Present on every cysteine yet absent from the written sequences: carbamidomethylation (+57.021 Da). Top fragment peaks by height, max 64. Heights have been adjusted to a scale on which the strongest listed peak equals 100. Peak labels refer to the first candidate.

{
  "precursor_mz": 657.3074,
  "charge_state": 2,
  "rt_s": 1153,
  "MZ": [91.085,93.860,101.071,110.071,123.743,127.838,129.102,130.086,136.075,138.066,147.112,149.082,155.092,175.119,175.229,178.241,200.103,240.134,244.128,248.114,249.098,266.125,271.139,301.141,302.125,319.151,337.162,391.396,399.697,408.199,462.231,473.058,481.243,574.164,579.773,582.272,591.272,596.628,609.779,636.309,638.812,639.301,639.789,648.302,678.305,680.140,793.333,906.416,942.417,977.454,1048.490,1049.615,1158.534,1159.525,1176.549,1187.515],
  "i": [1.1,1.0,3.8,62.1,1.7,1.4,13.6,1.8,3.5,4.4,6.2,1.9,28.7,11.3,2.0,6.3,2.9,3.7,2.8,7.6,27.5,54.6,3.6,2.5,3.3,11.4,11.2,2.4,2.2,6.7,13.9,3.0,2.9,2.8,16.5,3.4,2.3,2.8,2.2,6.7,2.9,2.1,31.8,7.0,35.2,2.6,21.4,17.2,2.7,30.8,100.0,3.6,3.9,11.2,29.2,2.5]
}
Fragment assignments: imm. Q at 101.071, imm. H at 110.071, y1 at 175.119, internal-QA at 200.103, b2-H2O at 248.114, b2-NH3 at 249.098, b2 at 266.125, internal-QAA at 271.139, b3-H2O at 319.151, b3 at 337.162, b4 at 408.199, y4 at 462.231, y11-H2O^2 at 579.773, y5 at 591.272, b6 at 636.309, precursor-H2O^2 at 648.302, y6 at 678.305, y7 at 793.333, y8 at 906.416, y9 at 977.454, y10 at 1048.490, y11-H2O at 1158.534, y11-NH3 at 1159.525, y11 at 1176.549
Suggested sequence: HQAALDSEGTER
ID confidence: very strong, 99%
Runners-up: nothing close
PTMs: none
Calculated mass: 1312.6008 Da
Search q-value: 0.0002
Peptide ends: one end was not made by the enzyme
Residues whose order the peaks leave open: G9-E11

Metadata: The sample is from Prevotella intermedia ATCC 25611 = DSM 20706. The sample: strain: ATCC 25611; medium: brain-heart infusion and tryptic soy broth with hemin, vitamin K and cysteine; time: 24 h growth. Digestion protease: trypsin. The data come from Orbitrap Fusion Lumos.